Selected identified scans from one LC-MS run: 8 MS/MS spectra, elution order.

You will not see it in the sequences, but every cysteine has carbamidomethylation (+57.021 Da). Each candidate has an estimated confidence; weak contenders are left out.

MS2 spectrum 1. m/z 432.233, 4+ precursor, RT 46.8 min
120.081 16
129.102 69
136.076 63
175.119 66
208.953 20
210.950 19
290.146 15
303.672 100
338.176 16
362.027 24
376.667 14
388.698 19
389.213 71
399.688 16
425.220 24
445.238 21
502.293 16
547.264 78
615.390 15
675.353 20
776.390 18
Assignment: EALPHRYPM(ox)LLVDR - probable
Calculated mass: 1724.9032 Da | Protein match: 3-hydroxyacyl-[acyl-carrier-protein] dehydratase FabZ (fabZ, A0AAX1K2D6) | Protein positions: 9-22 | Precursor neutral mass: 1724.903 Da | Order not fixed by the main ion series: E1-M9
Peak annotations: b9-H2O++ at 547.264, y3 at 389.213, y1 at 175.119, immonium Y at 136.076, b7-H2O++ at 425.220, b13++ at 776.390, y4 at 502.293, y2 at 290.146, y5 at 615.390

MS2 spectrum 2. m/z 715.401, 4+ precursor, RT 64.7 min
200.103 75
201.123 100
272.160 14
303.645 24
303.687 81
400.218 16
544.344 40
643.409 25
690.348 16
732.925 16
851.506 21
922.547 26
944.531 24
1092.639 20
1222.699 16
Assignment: SLAQIDTKNPDLVNKEAVAHAVGVGAIK - probable
Calculated mass: 2857.5662 Da | Protein match: Arginine--tRNA ligase (argS, Q8DRW2) | Protein positions: 393-420 | Precursor neutral mass: 2857.575 Da | Order not fixed by the main ion series: S1-L2, I5-N9, P10-E16, A17-V18, H20-A21, G23-K28
Peak annotations: b2 at 201.123, internal AQ at 200.103, y6 at 544.344, y10 at 922.547, y7 at 643.409, y19++ at 944.531, y9 at 851.506, y12 at 1092.639, b4 at 400.218, b3 at 272.160

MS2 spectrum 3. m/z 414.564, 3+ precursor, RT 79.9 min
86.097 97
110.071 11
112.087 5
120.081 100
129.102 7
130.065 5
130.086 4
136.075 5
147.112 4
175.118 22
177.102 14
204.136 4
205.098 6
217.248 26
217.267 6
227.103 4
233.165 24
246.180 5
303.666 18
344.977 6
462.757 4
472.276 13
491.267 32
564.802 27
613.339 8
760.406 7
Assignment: LFGFFGLERR - probable
Calculated mass: 1240.6717 Da | Protein match: Large ribosomal subunit assembly factor BipA (typA, A0AAX1JZJ9) | Protein positions: 259-268 | Precursor neutral mass: 1240.670 Da | Order not fixed by the main ion series: F4-R9
Peak annotations: immonium F at 120.081, immonium L/I at 86.097, y8++ at 491.267, y9++ at 564.802, a2 at 233.165, y1 at 175.118, internal FG-CO at 177.102, y5-NH3 at 613.339, y6-NH3 at 760.406, internal FG at 205.098, immonium R-NH3 at 112.087, y7++ at 462.757

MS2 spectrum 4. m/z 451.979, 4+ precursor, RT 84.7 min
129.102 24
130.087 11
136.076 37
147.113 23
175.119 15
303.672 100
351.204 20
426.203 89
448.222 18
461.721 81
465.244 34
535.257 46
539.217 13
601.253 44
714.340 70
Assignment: DRVDDLHAFLSANGFK - secure
Calculated mass: 1803.8904 Da | Protein match: DEAD-box ATP-dependent RNA helicase CshB (cshB, A0AAX1JZX5) | Protein positions: 253-268 | Precursor neutral mass: 1803.887 Da | Order not fixed by the main ion series: D1-D5, L10-A12, G14-F15
Peak annotations: b7++ at 426.203, b8++ at 461.721, b6 at 714.340, b9++ at 535.257, b5 at 601.253, y4 at 465.244, y1-H2O at 129.102, y1 at 147.113, y3 at 351.204, y4-NH3 at 448.222, y1-NH3 at 130.087

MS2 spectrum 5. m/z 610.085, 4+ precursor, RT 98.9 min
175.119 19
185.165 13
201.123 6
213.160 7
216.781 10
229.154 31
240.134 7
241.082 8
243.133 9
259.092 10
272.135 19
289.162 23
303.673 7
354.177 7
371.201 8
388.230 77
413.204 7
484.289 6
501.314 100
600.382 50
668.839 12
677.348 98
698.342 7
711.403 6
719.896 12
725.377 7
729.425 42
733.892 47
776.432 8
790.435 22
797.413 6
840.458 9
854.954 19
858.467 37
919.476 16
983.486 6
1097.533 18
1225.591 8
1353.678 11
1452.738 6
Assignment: KQNWVERPSLDILEEVIVNR - secure
Calculated mass: 2436.3125 Da | Protein match: SseB family protein (IGS65_008415, A0AAX1K266) | Protein positions: 76-95 | Precursor neutral mass: 2436.311 Da | Order not fixed by the main ion series: K1-N3, W4-D11
Peak annotations: y4 at 501.314, b11++ at 677.348, y3 at 388.230, y5 at 600.382, b12++ at 733.892, y6 at 729.425, y7 at 858.467, y2 at 289.162, b13++ at 790.435, y1 at 175.119, y2-NH3 at 272.135, b14++ at 854.954, b15++ at 919.476, internal VI-CO at 185.165, b11-NH3++ at 668.839, b11 at 1353.678, internal EE at 259.092, y7-H2O at 840.458, internal LE at 243.133, b3 at 371.201, internal EE-H2O at 241.082, b2-NH3 at 240.134, internal PSLD at 413.204, internal VI at 213.160, b12-NH3++ at 725.377, b3-NH3 at 354.177, internal SL at 201.123, y4-NH3 at 484.289

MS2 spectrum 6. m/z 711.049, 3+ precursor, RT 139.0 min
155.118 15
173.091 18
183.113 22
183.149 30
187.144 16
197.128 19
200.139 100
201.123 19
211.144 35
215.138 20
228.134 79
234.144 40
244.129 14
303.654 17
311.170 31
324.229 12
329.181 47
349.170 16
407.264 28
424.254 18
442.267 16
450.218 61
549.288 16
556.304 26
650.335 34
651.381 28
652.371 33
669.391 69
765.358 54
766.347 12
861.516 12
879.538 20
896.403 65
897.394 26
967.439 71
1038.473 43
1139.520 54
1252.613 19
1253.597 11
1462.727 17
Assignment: NLTLNIPIITAAMDTVTDSK - secure
Calculated mass: 2130.1242 Da | Protein match: Inosine-5'-monophosphate dehydrogenase (guaB, A0AAX1K1D5) | Protein positions: 41-60 | Precursor neutral mass: 2130.125 Da | Order not fixed by the main ion series: N1-L2, P7-I8, S19-K20
Peak annotations: a2 at 200.139, b2 at 228.134, y9 at 967.439, b6 at 669.391, y8 at 896.403, y4 at 450.218, y11 at 1139.520, y7 at 765.358, b3 at 329.181, y10 at 1038.473, y2 at 234.144, internal IP at 211.144, y6 at 650.335, b6-NH3 at 652.371, b3-H2O at 311.170, internal IP-CO at 183.149, b6-H2O at 651.381, b5 at 556.304, internal TV-H2O at 183.113, internal LT at 215.138, b8 at 879.538, internal TV at 201.123, internal LT-H2O at 197.128, y12 at 1252.613, b4-H2O at 424.254, internal TA at 173.091, y14 at 1462.727, y5 at 549.288, y3 at 349.170, internal LT-CO at 187.144, b4 at 442.267, internal TAA at 244.129, b8-H2O at 861.516, internal IPI at 324.229

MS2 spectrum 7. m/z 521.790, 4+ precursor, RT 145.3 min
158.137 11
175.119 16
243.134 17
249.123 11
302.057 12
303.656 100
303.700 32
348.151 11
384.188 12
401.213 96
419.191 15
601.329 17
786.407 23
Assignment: FEAAIAQIIEVLGQTVPER - probable
Calculated mass: 2083.1314 Da | Protein match: Ferrous iron transport protein B (feoB, A0AAX1K0S7) | Protein positions: 176-194 | Precursor neutral mass: 2083.131 Da | Order not fixed by the main ion series: F1-A3, I5-L12, G13-Q14, T15-V16, P17-E18
Peak annotations: y3 at 401.213, y7 at 786.407, y5 at 601.329, internal IE at 243.134, y1 at 175.119, b4 at 419.191, y3-NH3 at 384.188, b3 at 348.151, a2 at 249.123

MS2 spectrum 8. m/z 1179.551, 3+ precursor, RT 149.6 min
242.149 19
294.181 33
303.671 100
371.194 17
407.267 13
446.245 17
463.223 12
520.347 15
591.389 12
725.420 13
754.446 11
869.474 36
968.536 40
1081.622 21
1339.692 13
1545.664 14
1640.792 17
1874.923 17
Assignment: LQEAGLLDEDDYNSVSFGEDEEIVDYALLFK - probable
Calculated mass: 3535.6406 Da | Protein match: 4-alpha-glucanotransferase (malQ, A0AAX1K2T7) | Protein positions: 76-106 | Precursor neutral mass: 3535.631 Da | Order not fixed by the main ion series: L1-Q2, A4-L7, D8-V15, S16-F17, G18-D20, F30-K31
Peak annotations: y8 at 968.536, y7 at 869.474, y2 at 294.181, y9 at 1081.622, b2 at 242.149, b3 at 371.194, y14 at 1640.792, y16 at 1874.923, y4 at 520.347, b14-H2O at 1545.664, y11 at 1339.692, y3 at 407.267, b7 at 725.420, y5 at 591.389, y6 at 754.446

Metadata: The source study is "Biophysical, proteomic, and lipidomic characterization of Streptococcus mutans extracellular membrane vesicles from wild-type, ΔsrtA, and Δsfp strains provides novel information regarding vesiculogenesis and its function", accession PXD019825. Sampled organism(s): Streptococcus mutans serotype C. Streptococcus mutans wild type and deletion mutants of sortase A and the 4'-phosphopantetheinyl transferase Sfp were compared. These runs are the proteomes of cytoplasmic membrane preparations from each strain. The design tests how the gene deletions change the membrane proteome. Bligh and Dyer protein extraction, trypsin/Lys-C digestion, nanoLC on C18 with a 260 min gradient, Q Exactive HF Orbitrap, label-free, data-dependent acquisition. Experimental condition: material: cytoplasmic membrane; medium: Terleckyj defined medium; genotype: wild type. Proteins were subjected to digestion with trypsin. Instrument | Q Exactive HF.